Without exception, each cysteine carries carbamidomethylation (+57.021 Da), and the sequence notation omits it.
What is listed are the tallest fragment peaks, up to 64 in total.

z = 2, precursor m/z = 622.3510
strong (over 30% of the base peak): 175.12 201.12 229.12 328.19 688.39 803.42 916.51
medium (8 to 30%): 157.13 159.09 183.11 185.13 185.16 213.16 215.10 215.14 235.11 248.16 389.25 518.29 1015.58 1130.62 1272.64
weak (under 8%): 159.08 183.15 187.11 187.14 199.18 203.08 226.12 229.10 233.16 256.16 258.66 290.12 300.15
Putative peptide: LDVLDGLETLR 0.99
PTMs: none
Theoretical neutral mass: 1242.6820 Da
Matched intensity: 73%
Measured neutral mass: 1242.687 Da
Order not shown by the fragments: L1-D2, G6-L7, T9-L10
What each peak is:
175.12	y1
185.16	VL-CO internal
187.11	DV-CO internal
187.14	TL-CO internal
201.12	a2
213.16	VL internal
215.10	DV internal
215.14	TL internal
229.12	b2
300.15	GLE internal
328.19	b3
389.25	y3
518.29	y4
688.39	y6
803.42	y7
916.51	y8
1015.58	y9

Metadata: Peptides were produced with trypsin as the protease. Acquisition was done on Q Exactive.